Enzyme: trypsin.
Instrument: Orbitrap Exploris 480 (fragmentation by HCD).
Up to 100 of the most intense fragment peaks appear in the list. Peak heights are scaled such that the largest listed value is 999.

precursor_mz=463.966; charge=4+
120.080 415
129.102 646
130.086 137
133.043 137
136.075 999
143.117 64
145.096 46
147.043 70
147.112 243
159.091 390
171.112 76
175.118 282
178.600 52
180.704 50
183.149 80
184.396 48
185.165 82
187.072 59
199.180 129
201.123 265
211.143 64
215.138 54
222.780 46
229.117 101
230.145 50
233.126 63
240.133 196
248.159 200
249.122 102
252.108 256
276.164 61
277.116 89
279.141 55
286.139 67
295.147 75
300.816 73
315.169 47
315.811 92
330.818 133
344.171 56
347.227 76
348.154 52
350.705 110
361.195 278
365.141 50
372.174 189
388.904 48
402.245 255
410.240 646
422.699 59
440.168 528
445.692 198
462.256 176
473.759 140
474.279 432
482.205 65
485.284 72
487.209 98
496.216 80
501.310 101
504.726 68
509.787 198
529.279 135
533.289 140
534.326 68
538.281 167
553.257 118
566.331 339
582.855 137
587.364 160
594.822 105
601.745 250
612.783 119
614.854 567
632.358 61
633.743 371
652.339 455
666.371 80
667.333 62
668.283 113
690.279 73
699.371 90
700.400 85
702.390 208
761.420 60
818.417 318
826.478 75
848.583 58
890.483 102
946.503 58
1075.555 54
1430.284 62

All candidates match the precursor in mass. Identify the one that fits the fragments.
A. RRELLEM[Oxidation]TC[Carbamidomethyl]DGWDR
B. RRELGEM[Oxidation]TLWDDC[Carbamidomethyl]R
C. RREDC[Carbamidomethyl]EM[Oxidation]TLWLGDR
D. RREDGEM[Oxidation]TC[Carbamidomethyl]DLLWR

D; RREDGEM[Oxidation]TC[Carbamidomethyl]DLLWR.

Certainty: firm, 99%
Ions assigned:
133.043: imm C(cam)
159.091: imm W
175.118: y1
279.141: b4²⁺
344.171: y2-NH3
361.195: y2
372.174: b6²⁺
445.692: b7²⁺
474.279: y3
487.209: b8-H2O²⁺
496.216: b8²⁺
587.364: y4
633.743: b10²⁺
690.279: b11²⁺
702.390: y5